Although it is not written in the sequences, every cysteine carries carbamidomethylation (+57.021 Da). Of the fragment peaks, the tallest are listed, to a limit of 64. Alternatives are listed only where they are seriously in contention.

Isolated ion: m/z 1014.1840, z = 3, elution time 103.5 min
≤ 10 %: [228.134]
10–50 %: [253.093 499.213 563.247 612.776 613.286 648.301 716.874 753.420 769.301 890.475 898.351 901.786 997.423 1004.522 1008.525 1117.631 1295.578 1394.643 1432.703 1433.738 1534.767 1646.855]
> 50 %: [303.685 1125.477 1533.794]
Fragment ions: y(6) (753.420), y(7) (890.475), y(8) (1004.522), y(9) (1117.631), y(11)(2+) (716.874), y(12) (1533.794), y(13) (1646.855), b(2) (253.093), b(8) (769.301), b(9) (898.351), b(10) (997.423), b(10)(2+) (499.213), b(11) (1125.477), b(11)(2+) (563.247), b(12)(2+) (612.776), b(13) (1295.578), b(13)(2+) (648.301), b(14) (1394.643), VQ internal (228.134)
Top hit: HDGDTGSVEVQVAVLTWEINHLNEHIK
Certainty: high
Other contenders: nothing close
Mods: none; Elemental formula: C133H206N38O44; Error: +8.3 ppm; Source protein: Small ribosomal subunit protein uS15 (rpsO, Q8DWB3); Position in protein: 18-44; Observed mass: 3039.530 Da

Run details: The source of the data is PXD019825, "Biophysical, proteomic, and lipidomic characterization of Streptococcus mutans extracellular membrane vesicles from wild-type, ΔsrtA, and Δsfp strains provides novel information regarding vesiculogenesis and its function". The specimen is from Streptococcus mutans serotype C. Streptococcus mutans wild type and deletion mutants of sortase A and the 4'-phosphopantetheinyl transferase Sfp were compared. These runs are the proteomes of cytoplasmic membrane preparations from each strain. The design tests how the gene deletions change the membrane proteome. Sample details: material: cytoplasmic membrane; medium: Terleckyj defined medium; genotype: wild type. Proteins were cut into peptides with trypsin. The instrument in this experiment was Q Exactive HF.